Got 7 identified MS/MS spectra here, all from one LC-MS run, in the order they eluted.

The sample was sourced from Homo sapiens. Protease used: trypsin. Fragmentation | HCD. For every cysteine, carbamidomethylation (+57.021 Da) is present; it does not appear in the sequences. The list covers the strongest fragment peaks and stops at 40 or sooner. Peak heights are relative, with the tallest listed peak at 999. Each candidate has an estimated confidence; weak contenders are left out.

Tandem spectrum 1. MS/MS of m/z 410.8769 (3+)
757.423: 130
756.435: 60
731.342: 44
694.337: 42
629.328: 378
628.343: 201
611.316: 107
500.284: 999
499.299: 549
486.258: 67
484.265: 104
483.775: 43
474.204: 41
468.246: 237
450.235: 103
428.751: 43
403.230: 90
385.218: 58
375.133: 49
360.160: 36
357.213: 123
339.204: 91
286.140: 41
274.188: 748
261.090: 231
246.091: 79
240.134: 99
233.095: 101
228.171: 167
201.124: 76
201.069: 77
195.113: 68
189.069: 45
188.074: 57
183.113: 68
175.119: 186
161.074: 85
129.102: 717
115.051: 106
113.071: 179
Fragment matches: 175.12 (y1 +R), 274.19 (y2 +V), 403.23 (y3 +Q[Deamidated]), 500.28 (y4 +P), 629.33 (y5 +E), 757.42 (y6 +K), 428.75 (y7²⁺ +V), 115.05 (b2 +GG), 246.09 (b3 +M), 375.13 (b4 +E), 474.20 (b5 +V), 731.34 (b7 +KE), 385.22 (y3-H2O), 611.32 (y5-H2O), 484.27 (y8-H2O²⁺), 161.07 (internal GM-CO), 189.07 (internal GM), 228.17 (internal VK), 233.10 (internal ME-CO), 261.09 (internal ME), 339.20 (internal EVK-H2O), 357.21 (internal EVK), 360.16 (internal MEV), 486.26 (internal EVKE)
Best match: GGMEVKEPQ[Deamidated]VR
Confidence in the match: 99%

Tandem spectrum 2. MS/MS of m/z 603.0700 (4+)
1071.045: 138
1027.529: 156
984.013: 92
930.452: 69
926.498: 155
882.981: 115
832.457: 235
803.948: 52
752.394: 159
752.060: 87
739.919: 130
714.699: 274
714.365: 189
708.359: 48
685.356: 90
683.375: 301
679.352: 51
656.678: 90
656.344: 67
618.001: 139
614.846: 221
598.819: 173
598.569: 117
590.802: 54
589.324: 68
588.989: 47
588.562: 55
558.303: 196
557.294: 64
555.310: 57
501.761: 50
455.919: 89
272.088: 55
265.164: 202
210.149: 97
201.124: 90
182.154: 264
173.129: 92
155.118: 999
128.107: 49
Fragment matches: 265.16 (y4²⁺), 501.76 (y8²⁺), 558.30 (y9²⁺ +L), 614.85 (y10²⁺ +L), 683.38 (y11²⁺ +H), 455.92 (y11³⁺), 739.92 (y12²⁺ +L), 803.95 (y13²⁺ +Q), 832.46 (y14²⁺ +G), 555.31 (y14³⁺), 882.98 (y15²⁺ +T), 588.99 (y15³⁺), 926.50 (y16²⁺ +S), 618.00 (y16³⁺), 984.01 (y17²⁺ +D), 656.34 (y17³⁺), 1027.53 (y18²⁺ +S), 685.36 (y18³⁺), 1071.05 (y19²⁺ +S), 714.37 (y19³⁺), 752.06 (y20³⁺ +I), 128.11 (a1), 598.57 (prec-H2O⁴⁺), 598.82 (prec-NH3⁴⁺), 173.13 (internal IS-CO), 201.12 (internal IS), 589.32 (y15³⁺ iso1), 656.68 (y17³⁺ iso1), 714.70 (y19³⁺ iso1), 752.39 (y20³⁺ iso1)
Best match: [Acetyl]-IISSDSTGQLHLLMVNETRPR
Confidence in the match: 99%

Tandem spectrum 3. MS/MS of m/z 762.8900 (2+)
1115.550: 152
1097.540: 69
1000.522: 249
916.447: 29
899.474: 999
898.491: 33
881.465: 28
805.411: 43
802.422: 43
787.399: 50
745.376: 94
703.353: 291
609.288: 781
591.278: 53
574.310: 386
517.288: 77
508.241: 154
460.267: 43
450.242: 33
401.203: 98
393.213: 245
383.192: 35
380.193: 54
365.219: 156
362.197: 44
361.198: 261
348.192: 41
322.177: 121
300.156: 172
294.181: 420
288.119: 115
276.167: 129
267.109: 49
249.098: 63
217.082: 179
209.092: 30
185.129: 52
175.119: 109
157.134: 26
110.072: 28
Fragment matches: 175.12 (y1 +R), 361.20 (y2 +W), 460.27 (y3 +V), 517.29 (y4 +G), 574.31 (y5 +G), 703.35 (y6 +Q[Deamidated]), 802.42 (y7 +V), 899.47 (y8 +P), 450.24 (y8²⁺), 1000.52 (y9 +T), 1115.55 (y10 +D), 1097.54 (y10-H2O), 209.09 (b2-NH3), 322.18 (b3-NH3), 393.21 (b4-NH3), 508.24 (b5-NH3), 609.29 (b6-NH3), 805.41 (b8-NH3), 157.13 (internal LA-CO), 185.13 (internal LA), 217.08 (internal DT), 288.12 (internal ADT), 300.16 (internal LAD), 383.19 (internal PVQ[Deamidated]G), 401.20 (internal LADT)
Best match: QPLADTPVQ[Deamidated]GGVWR
Confidence in the match: 99%

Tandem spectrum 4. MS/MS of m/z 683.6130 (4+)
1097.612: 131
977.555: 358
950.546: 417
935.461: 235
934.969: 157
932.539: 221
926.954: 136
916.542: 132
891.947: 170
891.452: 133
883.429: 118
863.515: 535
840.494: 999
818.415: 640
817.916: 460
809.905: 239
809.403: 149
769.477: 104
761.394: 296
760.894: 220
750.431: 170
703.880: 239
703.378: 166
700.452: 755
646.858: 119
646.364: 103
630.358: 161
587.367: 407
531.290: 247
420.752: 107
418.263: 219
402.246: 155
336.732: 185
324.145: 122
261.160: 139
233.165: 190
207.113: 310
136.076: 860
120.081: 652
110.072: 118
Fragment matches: 402.25 (y3 +VQR), 531.29 (y4 +E), 630.36 (y5 +V), 840.49 (y7 +PL), 420.75 (y7²⁺), 977.56 (y8 +H), 646.36 (y11²⁺ +NSI), 703.38 (y12²⁺ +N), 760.89 (y13²⁺ +D), 817.92 (y14²⁺ +N), 891.45 (y15²⁺ +F), 934.97 (y16²⁺ +S), 587.37 (b5), 700.45 (b6 +L), 863.52 (b7 +Y), 950.55 (b8 +S), 1097.61 (b9 +F), 809.40 (y14-NH3²⁺), 932.54 (b8-H2O), 233.17 (internal LF-CO), 261.16 (internal LF), 110.07 (Imm-H), 120.08 (Imm-F), 136.08 (Imm-Y), 703.88 (y12²⁺ iso1), 761.39 (y13²⁺ iso1), 809.91 (y14-NH3²⁺ iso1), 818.42 (y14²⁺ iso1), 891.95 (y15²⁺ iso1)
Best match: LGRLFLYSFNDNNSIHPLVEVQR
Confidence in the match: 99%

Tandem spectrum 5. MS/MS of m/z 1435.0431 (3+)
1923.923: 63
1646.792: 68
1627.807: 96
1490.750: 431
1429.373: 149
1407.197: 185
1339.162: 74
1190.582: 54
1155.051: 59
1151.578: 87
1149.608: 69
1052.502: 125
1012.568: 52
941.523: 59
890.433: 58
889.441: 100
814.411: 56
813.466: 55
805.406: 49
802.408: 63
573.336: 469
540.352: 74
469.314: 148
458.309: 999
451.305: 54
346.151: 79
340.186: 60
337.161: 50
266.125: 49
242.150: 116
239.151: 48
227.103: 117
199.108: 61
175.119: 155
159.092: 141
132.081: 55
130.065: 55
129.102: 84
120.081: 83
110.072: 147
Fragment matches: 175.12 (y1 +R), 458.31 (y4 +GLL), 573.34 (y5 +D), 802.41 (y8 +GGD), 889.44 (y9 +S), 1052.50 (y10 +Y), 1151.58 (y11 +V), 1490.75 (y14 +PEI), 1627.81 (y15 +H), 814.41 (y15²⁺), 1155.05 (y20²⁺), 1190.58 (y21²⁺ +A), 242.15 (b2 +LQ), 469.31 (b4 +KV), 540.35 (b5 +A), 813.47 (b7 +SW), 941.52 (b8 +Q), 1012.57 (b9 +A), 1407.20 (b23²⁺), 805.41 (y15-H2O²⁺), 451.31 (b4-H2O), 1429.37 (prec-NH3³⁺), 199.11 (internal PE-CO), 227.10 (internal PE), 266.13 (internal HQ), 337.16 (internal QAH), 340.19 (internal PEI), 110.07 (Imm-H), 120.08 (Imm-F), 159.09 (Imm-W)
Best match: LQKVASWQAHQFEAWIAAFNYWHPEIVYSGGDDGLLR
Confidence in the match: 99%

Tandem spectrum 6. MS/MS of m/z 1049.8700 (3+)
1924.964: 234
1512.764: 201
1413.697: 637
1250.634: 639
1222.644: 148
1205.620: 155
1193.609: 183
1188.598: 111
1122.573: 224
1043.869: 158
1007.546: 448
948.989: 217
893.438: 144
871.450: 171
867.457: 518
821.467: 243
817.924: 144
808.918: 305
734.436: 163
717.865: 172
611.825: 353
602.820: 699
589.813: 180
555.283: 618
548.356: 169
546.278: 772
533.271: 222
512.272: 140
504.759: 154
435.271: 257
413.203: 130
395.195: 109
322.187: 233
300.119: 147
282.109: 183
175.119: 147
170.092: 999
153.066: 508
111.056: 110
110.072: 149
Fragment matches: 175.12 (y1 +R), 322.19 (y2 +F), 435.27 (y3 +L), 548.36 (y4 +L), 734.44 (y5 +W), 821.47 (y6 +S), 1007.55 (y7 +W), 1122.57 (y8 +D), 1193.61 (y9 +A), 1250.63 (y10 +G), 1413.70 (y11 +Y), 1512.76 (y12 +V), 1924.96 (y16), 300.12 (b2 +[Acetyl]-QE), 282.11 (b2-H2O), 1205.62 (b11-H2O), 1043.87 (prec-H2O³⁺), 413.20 (internal LPDS), 512.27 (internal PDSLV), 110.07 (Imm-H)
Best match: [Acetyl]-QEATVLTSHTLPDSLVYGADWSWLLFR
Confidence in the match: 99%

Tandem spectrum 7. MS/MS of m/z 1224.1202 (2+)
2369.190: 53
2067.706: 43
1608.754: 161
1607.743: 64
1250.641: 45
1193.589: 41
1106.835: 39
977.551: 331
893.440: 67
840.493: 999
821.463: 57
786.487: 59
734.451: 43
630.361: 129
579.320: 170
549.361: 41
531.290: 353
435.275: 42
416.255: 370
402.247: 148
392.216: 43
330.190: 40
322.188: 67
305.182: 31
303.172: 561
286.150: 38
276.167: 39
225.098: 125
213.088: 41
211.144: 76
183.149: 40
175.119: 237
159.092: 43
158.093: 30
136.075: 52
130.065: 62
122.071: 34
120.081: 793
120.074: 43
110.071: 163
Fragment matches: 175.12 (y1 +R), 402.25 (y3 +VQ), 531.29 (y4 +E), 630.36 (y5 +V), 840.49 (y7 +PL), 977.55 (y8 +H), 303.17 (b2 +[Acetyl]-LF), 416.26 (b3 +L), 579.32 (b4 +Y), 1607.74 (b13), 158.09 (y1-NH3), 286.15 (y2-NH3), 183.15 (internal PL-CO), 211.14 (internal PL), 110.07 (Imm-H), 120.08 (Imm-F), 136.08 (Imm-Y)
Best match: [Acetyl]-LFLYSFNDNNSIHPLVEVQR
Confidence in the match: 90%